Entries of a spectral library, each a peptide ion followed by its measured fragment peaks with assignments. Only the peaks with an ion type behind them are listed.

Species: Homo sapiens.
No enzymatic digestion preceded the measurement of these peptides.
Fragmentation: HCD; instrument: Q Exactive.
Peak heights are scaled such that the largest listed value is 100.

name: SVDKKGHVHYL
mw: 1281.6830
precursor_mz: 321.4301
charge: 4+
mz: [136.077,159.114,187.109,215.104,237.136,244.131,295.168,302.137,327.861,330.184,366.204,399.227,426.241,427.241,431.216,432.229,485.769,491.289,494.774,548.803,725.379,853.477]
h: [100.0,66.4,17.9,3.3,4.5,3.2,8.2,5.9,4.2,4.4,5.5,6.5,3.7,3.9,2.7,11.0,3.1,6.2,13.6,11.4,3.4,3.1]
label: ["immonium Y","a2","b2","internal-VD","internal-HV","internal-DK","y2","b3","y8+++","b9+++","y9+++","y10+++","b8++","y7++","internal-GHVH","y3","b9-H2O++","y8++","b9++","y9++","y6","y7"]
Chance of being right: 0.99

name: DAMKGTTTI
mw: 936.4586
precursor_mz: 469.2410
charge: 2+
mz: [104.054,132.103,159.078,186.125,187.073,203.104,215.140,233.151,260.145,318.114,361.172,388.221,394.687,485.222,503.230,586.270,604.280,620.368,687.318,705.328,751.409,788.366,806.378]
h: [21.1,100.0,54.2,3.8,28.7,3.7,8.0,35.2,6.1,7.2,4.3,6.2,7.3,3.6,5.2,8.2,12.7,11.2,29.4,16.7,22.4,14.7,9.8]
label: ["immonium M","y1","a2","internal-KG","b2","internal-TT","y2-H2O","y2","internal-MK","b3","internal-GTTT","internal-KGTT","b8-H2O++","b5-H2O","b5","b6-H2O","b6","y6","b7-H2O","b7","y7","b8-H2O","b8"]
Chance of being right: 0.99

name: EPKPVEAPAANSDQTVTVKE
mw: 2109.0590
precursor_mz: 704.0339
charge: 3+
mz: [169.098,186.089,202.084,226.157,228.172,240.136,259.131,276.157,326.173,337.189,354.180,367.200,375.226,397.211,415.727,424.732,451.244,460.251,476.275,533.311,556.241,575.344,587.301,622.362,662.356,671.833,676.393,680.351,733.394,751.406,787.429,804.453,901.483,972.524,990.533,1006.513,1102.544,1103.534,1120.556,1173.590,1174.573,1245.609,1262.631,1359.682]
h: [23.7,9.1,9.5,11.7,11.2,19.4,9.2,100.0,9.4,7.8,12.5,11.5,18.0,14.0,22.6,6.8,10.4,6.7,54.3,18.5,7.0,19.7,6.9,8.3,27.8,16.1,25.8,21.7,99.9,44.2,8.7,20.8,33.4,17.8,18.0,41.1,6.5,12.9,47.2,5.9,12.3,6.9,13.0,7.2]
label: ["b3-H2O++","internal-AN","internal-NS","internal-PK","internal-VK","internal-APA","y2-NH3","y2","internal-PVE","b3-H2O","internal-PAAN","b7-H2O++","y3","internal-PVEA","b8-H2O++","b8++","b9-H2O++","b9++","y4","b5-H2O","internal-PAANSD","y5","b12-H2O++","internal-PKPVEA","b6-H2O","y13-NH3++","y6","y13++","b7-H2O","b7","y7-NH3","y7","b9-H2O","b10-H2O","b10","y9","y10-H2O","y10-NH3","y10","b12-H2O","b12-NH3","y12-NH3","y12","y13"]
Chance of being right: 0.99

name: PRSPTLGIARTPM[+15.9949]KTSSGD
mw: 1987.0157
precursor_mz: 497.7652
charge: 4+
mz: [171.114,185.093,191.068,254.163,261.147,270.150,278.100,341.193,398.253,466.181,511.302,521.287,539.298,551.782,574.774,583.781,624.388,636.835,640.323,652.386,659.828,668.834,693.378,709.404,725.378]
h: [9.2,18.3,5.3,6.7,12.1,20.8,4.9,7.2,4.4,4.1,12.1,35.7,69.8,15.9,5.0,54.3,6.4,46.6,17.5,8.5,7.1,100.0,11.3,21.4,18.7]
label: ["internal-LG","internal-SP","y2","b2","b5-H2O++","b5++","y3","b3","internal-GIAR","y5","a5","b5-H2O","b5","y11-CH4SO++","y11-H2O++","y11++","a6","y13-CH4SO++","y12++","b6","y13-H2O++","y13++","y14-CH4SO++","b7","y14++"]
Chance of being right: 0.99